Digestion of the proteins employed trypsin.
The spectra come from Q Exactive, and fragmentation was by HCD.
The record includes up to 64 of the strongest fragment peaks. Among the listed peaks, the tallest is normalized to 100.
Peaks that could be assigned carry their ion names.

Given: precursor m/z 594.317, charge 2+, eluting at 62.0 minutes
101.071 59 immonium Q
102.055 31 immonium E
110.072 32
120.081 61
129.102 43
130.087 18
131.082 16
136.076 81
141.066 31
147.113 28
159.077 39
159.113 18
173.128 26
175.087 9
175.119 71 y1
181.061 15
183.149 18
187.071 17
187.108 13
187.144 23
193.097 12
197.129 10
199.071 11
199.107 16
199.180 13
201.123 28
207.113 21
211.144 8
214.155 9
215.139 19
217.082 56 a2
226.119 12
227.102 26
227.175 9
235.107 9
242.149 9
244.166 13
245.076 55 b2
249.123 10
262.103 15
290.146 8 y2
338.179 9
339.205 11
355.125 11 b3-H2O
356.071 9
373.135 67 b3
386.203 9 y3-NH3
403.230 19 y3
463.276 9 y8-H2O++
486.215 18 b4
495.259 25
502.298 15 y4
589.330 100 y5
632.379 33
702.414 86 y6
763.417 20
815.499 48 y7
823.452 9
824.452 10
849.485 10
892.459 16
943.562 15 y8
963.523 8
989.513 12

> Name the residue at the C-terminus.
The residue is arginine (R).

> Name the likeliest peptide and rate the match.
DEQLISVLDR
ID confidence: 99%

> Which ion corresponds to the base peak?
m/z 589.330 = y5; the last 5 residues (SVLDR), charge 1+.